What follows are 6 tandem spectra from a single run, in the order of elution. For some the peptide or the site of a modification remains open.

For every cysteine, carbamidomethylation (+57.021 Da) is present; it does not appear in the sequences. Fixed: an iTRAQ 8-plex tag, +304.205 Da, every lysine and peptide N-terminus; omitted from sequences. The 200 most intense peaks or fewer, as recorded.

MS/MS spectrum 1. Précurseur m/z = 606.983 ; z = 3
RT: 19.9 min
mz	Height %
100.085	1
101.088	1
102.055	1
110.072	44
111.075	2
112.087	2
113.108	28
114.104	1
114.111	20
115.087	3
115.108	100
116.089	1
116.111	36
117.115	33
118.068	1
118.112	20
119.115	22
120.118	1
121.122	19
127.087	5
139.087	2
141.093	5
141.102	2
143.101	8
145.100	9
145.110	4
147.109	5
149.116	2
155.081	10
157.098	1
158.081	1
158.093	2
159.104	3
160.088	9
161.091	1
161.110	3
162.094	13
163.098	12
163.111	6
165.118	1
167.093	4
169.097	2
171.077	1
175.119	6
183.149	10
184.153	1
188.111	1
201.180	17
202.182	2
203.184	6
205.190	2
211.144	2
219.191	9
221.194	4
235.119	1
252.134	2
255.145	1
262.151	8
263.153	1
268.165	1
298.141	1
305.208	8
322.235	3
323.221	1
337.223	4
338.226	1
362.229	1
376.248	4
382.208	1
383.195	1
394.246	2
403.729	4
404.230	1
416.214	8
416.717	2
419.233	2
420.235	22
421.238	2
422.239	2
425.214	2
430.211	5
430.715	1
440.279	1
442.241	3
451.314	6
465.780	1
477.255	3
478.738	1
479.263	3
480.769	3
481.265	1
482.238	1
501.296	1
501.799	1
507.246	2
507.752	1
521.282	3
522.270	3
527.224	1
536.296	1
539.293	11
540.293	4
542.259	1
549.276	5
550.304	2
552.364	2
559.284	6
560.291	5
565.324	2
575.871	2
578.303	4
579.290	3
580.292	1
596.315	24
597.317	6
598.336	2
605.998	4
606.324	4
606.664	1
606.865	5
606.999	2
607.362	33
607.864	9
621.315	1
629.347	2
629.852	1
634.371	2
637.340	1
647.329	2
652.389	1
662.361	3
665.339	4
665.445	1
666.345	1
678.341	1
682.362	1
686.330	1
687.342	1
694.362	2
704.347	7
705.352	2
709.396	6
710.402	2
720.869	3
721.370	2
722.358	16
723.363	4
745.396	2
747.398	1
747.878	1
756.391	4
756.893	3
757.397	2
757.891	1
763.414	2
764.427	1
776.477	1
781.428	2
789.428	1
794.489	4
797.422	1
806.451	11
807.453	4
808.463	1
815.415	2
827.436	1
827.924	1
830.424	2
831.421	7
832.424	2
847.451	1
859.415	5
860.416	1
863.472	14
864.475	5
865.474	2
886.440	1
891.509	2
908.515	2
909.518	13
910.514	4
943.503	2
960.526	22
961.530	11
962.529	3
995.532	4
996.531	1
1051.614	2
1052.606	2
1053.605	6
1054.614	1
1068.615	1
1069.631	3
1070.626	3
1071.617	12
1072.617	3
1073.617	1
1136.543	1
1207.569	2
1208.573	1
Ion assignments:
ion	m/z
tag reporter	115.108
imm(H)	110.072
tag reporter	116.111
tag reporter	117.115
tag reporter	113.108
y6	596.315
tag reporter	119.115
b1	420.235
y10	960.526
tag reporter	118.112
tag reporter	114.111
tag reporter	121.122
b5	722.358
y9	863.472
y8	806.451
y5	539.293
y10 isotope	961.530
PI-CO internal	183.149
PG internal	155.081
a6	831.421
b5-H2O	704.347
y6 isotope	597.317
y7	709.396
y1	175.119
y9 isotope	864.475
b6	859.415
b6++	430.211
PG-CO internal	127.087
y8 isotope	807.453
b4	665.339
b5 isotope	723.363
b3	578.303
y5 isotope	540.293
y8++	403.729
y10 2nd isotope	962.529
y5-NH3	522.270
y6-NH3	579.290
y10++	480.769
y4	442.241
b2	477.255
b4-H2O	647.329
b8++	507.246
y7 isotope	710.402
a5	694.362
y1-NH3	158.093
imm(H) isotope	111.075
PGPIG internal	422.239
a6 isotope	832.424
y4-NH3	425.214
imm(R-NH3)	112.087
b5-H2O isotope	705.352
y9 2nd isotope	865.474
PI internal	211.144
b1 isotope	421.238
a3	550.304
y10-NH3	943.503
PGP internal	252.134
tag reporter	120.118
b6 isotope	860.416
HP internal	235.119
y2-NH3	255.145
y8++ isotope	404.230
tag reporter	114.104
b6++ isotope	430.715
GPI internal	268.165
b4 isotope	666.345
y8 2nd isotope	808.463
a4	637.340
b7++	478.738
y13++	621.315
P(ox)G internal	171.077
y8-NH3	789.428
y6-NH3 isotope	580.292
PI-CO internal isotope	184.153
b8++ isotope	507.752
Likeliest peptide: DGTSGHPGPIGPP(ox)GPR, likely, 70%

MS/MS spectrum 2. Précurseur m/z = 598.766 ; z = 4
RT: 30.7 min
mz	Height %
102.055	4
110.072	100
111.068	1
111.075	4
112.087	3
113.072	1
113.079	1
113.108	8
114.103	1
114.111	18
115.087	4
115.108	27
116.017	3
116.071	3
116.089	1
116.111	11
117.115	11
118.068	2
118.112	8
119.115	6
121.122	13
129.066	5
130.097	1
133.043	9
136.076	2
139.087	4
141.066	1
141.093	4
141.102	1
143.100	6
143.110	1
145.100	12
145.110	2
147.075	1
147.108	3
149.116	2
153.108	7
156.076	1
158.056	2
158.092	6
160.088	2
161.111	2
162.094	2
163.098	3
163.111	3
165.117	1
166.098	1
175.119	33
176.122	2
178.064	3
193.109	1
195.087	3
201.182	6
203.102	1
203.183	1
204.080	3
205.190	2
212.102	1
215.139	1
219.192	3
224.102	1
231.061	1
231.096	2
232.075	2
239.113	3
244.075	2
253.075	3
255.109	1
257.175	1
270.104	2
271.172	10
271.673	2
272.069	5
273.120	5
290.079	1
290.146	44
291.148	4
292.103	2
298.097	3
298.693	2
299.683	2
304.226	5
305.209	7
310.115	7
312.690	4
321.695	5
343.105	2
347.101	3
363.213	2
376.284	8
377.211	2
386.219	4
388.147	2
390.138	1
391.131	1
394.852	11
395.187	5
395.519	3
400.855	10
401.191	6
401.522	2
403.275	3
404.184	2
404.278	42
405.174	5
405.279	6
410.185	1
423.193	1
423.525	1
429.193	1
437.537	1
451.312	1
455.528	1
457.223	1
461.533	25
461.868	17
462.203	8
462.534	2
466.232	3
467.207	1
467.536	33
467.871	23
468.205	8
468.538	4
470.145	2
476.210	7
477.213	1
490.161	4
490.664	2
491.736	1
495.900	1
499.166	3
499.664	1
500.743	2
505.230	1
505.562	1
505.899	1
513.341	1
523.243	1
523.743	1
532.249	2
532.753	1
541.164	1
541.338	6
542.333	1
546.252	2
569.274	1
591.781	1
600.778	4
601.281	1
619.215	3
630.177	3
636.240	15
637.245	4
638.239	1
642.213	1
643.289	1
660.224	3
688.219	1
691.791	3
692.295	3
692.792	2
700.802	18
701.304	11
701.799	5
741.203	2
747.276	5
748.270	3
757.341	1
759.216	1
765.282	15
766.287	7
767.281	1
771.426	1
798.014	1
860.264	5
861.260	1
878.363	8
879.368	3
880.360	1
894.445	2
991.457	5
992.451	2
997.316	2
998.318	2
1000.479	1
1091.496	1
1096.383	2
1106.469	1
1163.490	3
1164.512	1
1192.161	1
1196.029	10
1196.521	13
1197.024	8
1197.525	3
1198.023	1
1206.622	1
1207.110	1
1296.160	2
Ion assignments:
ion	m/z
imm(H)	110.072
y2	290.146
b1	404.278
y1	175.119
b9+++	467.536
tag reporter	115.108
b9+++ isotope	467.871
tag reporter	114.111
b9++	700.802
y5	636.240
y6	765.282
tag reporter	121.122
p++ isotope	1196.521
tag reporter	117.115
b9++ isotope	701.304
tag reporter	116.111
b2++	271.172
p++	1196.029
imm(C(cam))	133.043
b9+++ 2nd isotope	468.205
tag reporter	113.108
tag reporter	118.112
p++ 2nd isotope	1197.024
a1	376.284
y7	878.363
y5-NH3++	310.115
y4	476.210
y6 isotope	766.287
tag reporter	119.115
b2	541.338
y1-NH3	158.092
b1 isotope	405.279
b3++	321.695
y8	991.457
y3	405.174
y6-H2O	747.276
y2-NH3	273.120
EC-H2O internal	272.069
b4++	386.219
imm(H) isotope	111.075
y5 isotope	637.245
b9+++ 3rd isotope	468.538
y2 isotope	291.148
b3-H2O++	312.690
imm(E)	102.055
HG internal	195.087
b9-H2O++ isotope	692.295
y10	1163.490
y7 isotope	879.368
HT internal	239.113
imm(R-NH3)	112.087
p++ 3rd isotope	1197.525
CA-CO internal	204.080
y5-NH3	619.215
CH internal	298.097
b9-H2O++	691.791
b5++	466.232
CAD internal	347.101
y8 isotope	992.451
CH-CO internal	270.104
TE internal	231.096
b6++	546.252
y1 isotope	176.122
b2++ isotope	271.673
CA internal	232.075
b4-H2O++	377.211
CHGD internal	470.145
y3-NH3	388.147
b9-H2O++ 2nd isotope	692.792
b5-H2O++	457.223
a2	513.341
b4	771.426
b8+++	429.193
y4 isotope	477.213
EC internal	290.079
b7+++	410.185
b10+++	505.230
b6	1091.496
b10++	757.341
tag reporter	114.103
TE-CO internal	203.102
y9	1106.469
b10+++ 2nd isotope	505.899
b8++	643.289
b10+++ isotope	505.562
DD internal	231.061
Likeliest peptide: VHTECCHGDLLECADDR isolated at M+1, confident, 99%

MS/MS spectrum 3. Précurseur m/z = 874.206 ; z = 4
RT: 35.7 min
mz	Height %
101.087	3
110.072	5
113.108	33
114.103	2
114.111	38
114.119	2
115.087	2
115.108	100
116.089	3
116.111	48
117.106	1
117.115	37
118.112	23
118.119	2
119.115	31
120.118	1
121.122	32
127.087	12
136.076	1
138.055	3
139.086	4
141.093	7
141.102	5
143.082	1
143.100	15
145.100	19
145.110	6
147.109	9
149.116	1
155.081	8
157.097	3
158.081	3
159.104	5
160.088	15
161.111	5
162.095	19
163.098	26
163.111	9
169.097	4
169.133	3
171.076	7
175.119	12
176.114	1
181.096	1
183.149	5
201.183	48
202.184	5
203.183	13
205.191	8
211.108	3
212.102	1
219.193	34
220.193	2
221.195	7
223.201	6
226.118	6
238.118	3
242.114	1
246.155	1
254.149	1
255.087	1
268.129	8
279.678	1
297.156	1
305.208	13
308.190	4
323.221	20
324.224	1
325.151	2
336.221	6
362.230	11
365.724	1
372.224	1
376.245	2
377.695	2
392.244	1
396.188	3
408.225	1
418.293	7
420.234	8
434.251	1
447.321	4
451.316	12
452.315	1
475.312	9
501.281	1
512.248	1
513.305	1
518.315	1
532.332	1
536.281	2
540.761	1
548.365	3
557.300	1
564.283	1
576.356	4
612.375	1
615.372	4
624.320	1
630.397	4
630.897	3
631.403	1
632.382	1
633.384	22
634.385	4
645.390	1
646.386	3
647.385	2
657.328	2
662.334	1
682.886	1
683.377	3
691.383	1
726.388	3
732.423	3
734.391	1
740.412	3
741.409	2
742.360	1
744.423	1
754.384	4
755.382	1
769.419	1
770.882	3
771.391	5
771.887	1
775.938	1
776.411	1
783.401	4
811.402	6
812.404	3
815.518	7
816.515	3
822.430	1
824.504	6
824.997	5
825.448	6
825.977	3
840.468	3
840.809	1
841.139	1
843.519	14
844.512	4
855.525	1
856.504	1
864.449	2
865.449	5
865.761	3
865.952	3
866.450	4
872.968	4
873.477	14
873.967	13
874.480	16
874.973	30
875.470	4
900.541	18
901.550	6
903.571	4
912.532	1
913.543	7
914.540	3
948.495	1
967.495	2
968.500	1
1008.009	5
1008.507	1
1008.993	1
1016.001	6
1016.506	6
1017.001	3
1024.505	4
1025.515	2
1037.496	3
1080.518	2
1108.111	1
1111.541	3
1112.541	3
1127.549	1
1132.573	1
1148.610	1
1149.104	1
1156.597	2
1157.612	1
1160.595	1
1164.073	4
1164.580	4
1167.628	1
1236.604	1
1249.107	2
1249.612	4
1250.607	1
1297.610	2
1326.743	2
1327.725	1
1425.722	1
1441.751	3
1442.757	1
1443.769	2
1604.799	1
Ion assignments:
ion	m/z
tag reporter	115.108
tag reporter	116.111
tag reporter	114.111
tag reporter	117.115
tag reporter	113.108
tag reporter	121.122
tag reporter	119.115
tag reporter	118.112
b4	633.384
b7	900.541
b6	843.519
cleaved tag	305.208
y1	175.119
b1	362.230
b2	475.312
GPP(ox) internal	268.129
b7 isotope	901.550
GPA internal	226.118
y19++	1008.009
y16++	865.449
y12	1024.505
y25++ isotope	1249.612
b3	576.356
b4-H2O	615.372
a2	447.321
y9	783.401
y16++ 2nd isotope	866.450
b4 isotope	634.385
y23++ isotope	1164.580
y23++	1164.073
y16++ isotope	865.952
y8	726.388
y13	1111.541
y13 isotope	1112.541
a3	548.365
y11	967.495
y15	1297.610
y25++	1249.107
tag reporter	114.103
y12 isotope	1025.515
tag reporter	114.119
GPP(ox)G internal	325.151
tag reporter	118.119
y19++ isotope	1008.507
y5	501.281
tag reporter	117.106
y11 isotope	968.500
tag reporter	120.118
GP(ox)A internal	242.114
DKGE internal	734.391
y2	246.155
Likeliest peptide: GLTGPIGPP(ox)GP(ox)AGAP(ox)GDKGESGPSGPAGPTGAR, likely, 65%; else GLTGPIGP(ox)P(ox)GPAGAP(ox)GDKGESGPSGPAGPTGAR, unlikely, 5%
Too few site-determining ions to place the modification firmly.

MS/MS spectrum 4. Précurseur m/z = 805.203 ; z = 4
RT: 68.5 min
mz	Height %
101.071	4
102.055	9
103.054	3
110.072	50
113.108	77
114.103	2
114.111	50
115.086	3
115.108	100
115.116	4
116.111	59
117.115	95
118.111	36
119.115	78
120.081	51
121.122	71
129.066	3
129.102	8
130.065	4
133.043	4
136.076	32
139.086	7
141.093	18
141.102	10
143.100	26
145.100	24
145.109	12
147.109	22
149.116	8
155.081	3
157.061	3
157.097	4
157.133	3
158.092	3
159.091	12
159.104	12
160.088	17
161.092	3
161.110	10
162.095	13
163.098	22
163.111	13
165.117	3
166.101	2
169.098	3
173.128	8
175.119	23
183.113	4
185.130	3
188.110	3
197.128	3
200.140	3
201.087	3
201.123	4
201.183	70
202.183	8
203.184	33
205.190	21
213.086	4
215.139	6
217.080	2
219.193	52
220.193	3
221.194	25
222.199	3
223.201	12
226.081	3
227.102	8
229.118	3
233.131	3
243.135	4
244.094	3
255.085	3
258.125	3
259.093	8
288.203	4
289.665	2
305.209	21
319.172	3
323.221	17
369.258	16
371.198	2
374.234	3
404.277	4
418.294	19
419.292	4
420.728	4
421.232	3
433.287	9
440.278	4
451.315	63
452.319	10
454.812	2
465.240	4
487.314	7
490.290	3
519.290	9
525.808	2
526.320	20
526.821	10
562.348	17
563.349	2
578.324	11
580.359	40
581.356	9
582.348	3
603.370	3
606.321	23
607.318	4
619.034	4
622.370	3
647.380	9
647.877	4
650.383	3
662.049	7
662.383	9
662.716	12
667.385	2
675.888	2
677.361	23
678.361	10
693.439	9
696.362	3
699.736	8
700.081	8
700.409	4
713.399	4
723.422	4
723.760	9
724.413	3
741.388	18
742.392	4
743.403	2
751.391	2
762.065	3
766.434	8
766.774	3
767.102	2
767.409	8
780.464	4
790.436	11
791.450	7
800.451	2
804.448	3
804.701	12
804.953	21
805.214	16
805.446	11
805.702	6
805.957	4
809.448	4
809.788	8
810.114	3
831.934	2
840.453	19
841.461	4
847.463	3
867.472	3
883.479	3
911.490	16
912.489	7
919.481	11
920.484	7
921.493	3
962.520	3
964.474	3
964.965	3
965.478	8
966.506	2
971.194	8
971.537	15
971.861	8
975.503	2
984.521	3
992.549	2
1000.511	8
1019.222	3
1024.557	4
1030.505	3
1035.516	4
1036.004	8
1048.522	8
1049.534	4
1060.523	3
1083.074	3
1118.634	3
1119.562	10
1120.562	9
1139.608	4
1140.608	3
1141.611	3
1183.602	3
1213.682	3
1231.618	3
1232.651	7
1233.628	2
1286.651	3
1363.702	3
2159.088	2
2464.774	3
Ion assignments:
ion	m/z
tag reporter	115.108
tag reporter	117.115
tag reporter	119.115
tag reporter	113.108
tag reporter	121.122
tag reporter	116.111
tag reporter	114.111
tag reporter	118.111
y7	677.361
y1	175.119
y6	606.321
cleaved tag	305.209
p++++ isotope	804.953
b4++	526.320
y3++	160.088
b1++	369.258
b9+++ 2nd isotope	662.716
p++++	804.701
y8	790.436
y9	919.481
b4++ isotope	526.821
y11	1119.562
y7 isotope	678.361
b2++	433.287
imm(E)	102.055
b6++	647.380
b9+++ isotope	662.383
b11+++ isotope	723.760
y11 isotope	1120.562
y5	519.290
y10	1048.522
b10+++	699.736
b13+++ isotope	809.788
b12+++	766.434
b9+++	662.049
y12	1232.651
y9 isotope	920.484
imm(Q)	101.071
b8+++	619.034
y6 isotope	607.318
b13+++	809.448
b6++ isotope	647.877
b11+++	723.422
y10 isotope	1049.534
tag reporter	115.116
b12+++ isotope	766.774
y10-H2O	1030.505
y1-NH3	158.092
y9 2nd isotope	921.493
y17++	1083.074
b13++	1213.682
y20-NH3++	1231.618
y3	319.172
p-NH3++++	800.451
b12+++ 2nd isotope	767.102
tag reporter	114.103
Likeliest peptide: KQADLEKEELAEELASSLSGR isolated at M+2, confident, 99%

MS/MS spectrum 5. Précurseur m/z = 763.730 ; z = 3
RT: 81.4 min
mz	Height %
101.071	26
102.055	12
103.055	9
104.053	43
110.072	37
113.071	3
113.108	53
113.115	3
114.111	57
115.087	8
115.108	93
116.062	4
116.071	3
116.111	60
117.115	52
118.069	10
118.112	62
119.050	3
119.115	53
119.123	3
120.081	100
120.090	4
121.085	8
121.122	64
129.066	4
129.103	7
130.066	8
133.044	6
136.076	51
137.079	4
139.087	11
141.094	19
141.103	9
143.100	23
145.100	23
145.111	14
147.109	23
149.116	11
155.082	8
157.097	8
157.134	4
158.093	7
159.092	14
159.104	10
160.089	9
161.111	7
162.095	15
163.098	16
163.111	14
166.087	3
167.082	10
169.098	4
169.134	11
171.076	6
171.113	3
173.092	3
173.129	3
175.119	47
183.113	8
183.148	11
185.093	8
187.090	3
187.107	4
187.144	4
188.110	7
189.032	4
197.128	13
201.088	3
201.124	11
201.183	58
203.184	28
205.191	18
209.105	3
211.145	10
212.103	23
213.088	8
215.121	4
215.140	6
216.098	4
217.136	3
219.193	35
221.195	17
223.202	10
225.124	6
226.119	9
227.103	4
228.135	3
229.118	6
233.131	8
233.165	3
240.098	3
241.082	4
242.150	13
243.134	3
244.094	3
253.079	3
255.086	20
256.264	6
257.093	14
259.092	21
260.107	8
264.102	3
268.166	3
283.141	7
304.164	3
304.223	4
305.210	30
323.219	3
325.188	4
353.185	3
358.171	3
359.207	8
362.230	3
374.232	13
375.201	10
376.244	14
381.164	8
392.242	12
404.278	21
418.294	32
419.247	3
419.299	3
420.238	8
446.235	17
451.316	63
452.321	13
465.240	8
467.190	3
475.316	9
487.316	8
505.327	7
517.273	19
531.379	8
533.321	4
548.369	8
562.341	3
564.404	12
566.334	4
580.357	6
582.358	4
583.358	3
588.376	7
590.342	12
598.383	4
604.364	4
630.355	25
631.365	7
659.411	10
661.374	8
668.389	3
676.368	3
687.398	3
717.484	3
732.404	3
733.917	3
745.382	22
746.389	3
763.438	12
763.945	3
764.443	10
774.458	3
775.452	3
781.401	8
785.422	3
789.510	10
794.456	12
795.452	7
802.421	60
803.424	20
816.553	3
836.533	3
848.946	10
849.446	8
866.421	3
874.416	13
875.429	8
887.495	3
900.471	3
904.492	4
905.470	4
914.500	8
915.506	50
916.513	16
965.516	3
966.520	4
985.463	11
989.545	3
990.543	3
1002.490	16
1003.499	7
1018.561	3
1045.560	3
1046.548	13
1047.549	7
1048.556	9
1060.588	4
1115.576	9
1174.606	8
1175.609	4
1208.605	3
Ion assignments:
ion	m/z
tag reporter	115.108
tag reporter	121.122
tag reporter	118.112
b5	802.421
tag reporter	116.111
tag reporter	114.111
tag reporter	113.108
tag reporter	119.115
tag reporter	117.115
b6	915.506
y1	175.119
imm(M)	104.053
cleaved tag	305.210
imm(Q)	101.071
y6	630.355
y7	745.382
b5 isotope	803.424
y5	517.273
y4	446.235
b6 isotope	916.513
y9	1002.490
y8	874.416
b7	1046.548
b1	392.242
imm(E)	102.055
y9-NH3	985.463
y3	375.201
b7 2nd isotope	1048.556
y10	1115.576
b8	1174.606
b2-H2O	487.316
b7 isotope	1047.549
y1-NH3	158.093
y9 isotope	1003.499
b2	505.327
b8 isotope	1175.609
y2	304.164
y3-NH3	358.171
b4-H2O	687.398
tag reporter	113.115
y7 isotope	746.389
Likeliest peptide: SLEAD(-h2o)LMQLQEDLAAAER, possible, 45%; else SLE(-h2o)ADLMQLQEDLAAAER, possible, 45%
Too few site-determining ions to place the modification firmly.

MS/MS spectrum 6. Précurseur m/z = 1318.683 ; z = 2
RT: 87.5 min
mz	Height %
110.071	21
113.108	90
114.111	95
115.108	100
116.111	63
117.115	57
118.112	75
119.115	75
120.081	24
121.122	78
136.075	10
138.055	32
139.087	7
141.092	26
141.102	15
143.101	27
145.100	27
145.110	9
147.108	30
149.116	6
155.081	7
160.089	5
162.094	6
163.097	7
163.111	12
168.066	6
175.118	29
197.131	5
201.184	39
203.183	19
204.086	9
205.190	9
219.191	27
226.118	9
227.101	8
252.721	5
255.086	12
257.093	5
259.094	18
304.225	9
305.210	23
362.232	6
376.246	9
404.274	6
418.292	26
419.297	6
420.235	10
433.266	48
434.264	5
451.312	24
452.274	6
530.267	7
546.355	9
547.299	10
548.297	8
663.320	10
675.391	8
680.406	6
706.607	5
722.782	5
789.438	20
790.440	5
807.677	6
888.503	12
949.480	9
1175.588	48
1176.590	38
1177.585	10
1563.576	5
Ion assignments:
ion	m/z
tag reporter	115.108
tag reporter	114.111
tag reporter	113.108
tag reporter	121.122
tag reporter	119.115
tag reporter	118.112
tag reporter	116.111
tag reporter	117.115
y11	1175.588
b1	433.266
y11 isotope	1176.590
y1	175.118
cleaved tag	305.210
b4	789.438
b5	888.503
y11 2nd isotope	1177.585
y5	547.299
y9	949.480
PAG internal	226.118
b2	546.355
b3	675.391
y5 isotope	548.297
y5-NH3	530.267
b4 isotope	790.440
Likeliest peptide: QLENVLDDLDPESAMLPAGFR isolated at M+2, probable, 90%

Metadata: organism=Homo sapiens. Recorded for this sample: material: uterosacral ligament connective tissue. Digestion was done with trypsin. Measurements were performed with Q Exactive as the instrument.